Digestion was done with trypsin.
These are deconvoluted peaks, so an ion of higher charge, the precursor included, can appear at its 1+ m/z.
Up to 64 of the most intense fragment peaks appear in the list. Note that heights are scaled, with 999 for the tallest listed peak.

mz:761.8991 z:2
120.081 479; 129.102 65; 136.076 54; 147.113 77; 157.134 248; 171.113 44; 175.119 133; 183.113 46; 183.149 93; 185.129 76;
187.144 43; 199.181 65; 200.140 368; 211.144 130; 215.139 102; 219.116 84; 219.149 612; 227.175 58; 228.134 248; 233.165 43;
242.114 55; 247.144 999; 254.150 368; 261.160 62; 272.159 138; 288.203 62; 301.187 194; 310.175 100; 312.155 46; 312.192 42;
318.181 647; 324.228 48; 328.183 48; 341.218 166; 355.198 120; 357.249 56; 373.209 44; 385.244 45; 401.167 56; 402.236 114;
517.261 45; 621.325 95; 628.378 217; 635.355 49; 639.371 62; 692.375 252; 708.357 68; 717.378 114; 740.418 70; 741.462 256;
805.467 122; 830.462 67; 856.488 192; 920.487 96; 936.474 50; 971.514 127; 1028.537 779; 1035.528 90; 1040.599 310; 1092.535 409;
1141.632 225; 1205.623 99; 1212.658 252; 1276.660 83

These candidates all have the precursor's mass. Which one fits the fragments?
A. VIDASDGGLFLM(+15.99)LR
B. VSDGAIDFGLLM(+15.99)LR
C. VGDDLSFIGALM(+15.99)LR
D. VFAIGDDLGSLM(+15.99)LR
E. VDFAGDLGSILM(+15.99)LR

The answer is D. Looking at matched b and y ions, we get 3 for A, 2 for B, 2 for C, 11 for D and 3 for E.

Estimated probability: 99%
Fragment annotation:
- imm. F, 120.081
- y1, 175.119
- a2, 219.149
- b2, 247.144
- y2, 288.203
- b3, 318.181
- int. IGDD, 401.167
- y6-64, 628.378
- y5, 635.355
- y6, 692.375
- y7-64, 741.462
- y7, 805.467
- y8-64, 856.488
- y8, 920.487
- y9-64, 971.514
- y10-64, 1028.537
- y10, 1092.535
- y11, 1205.623
- y12-64, 1212.658
- y12, 1276.660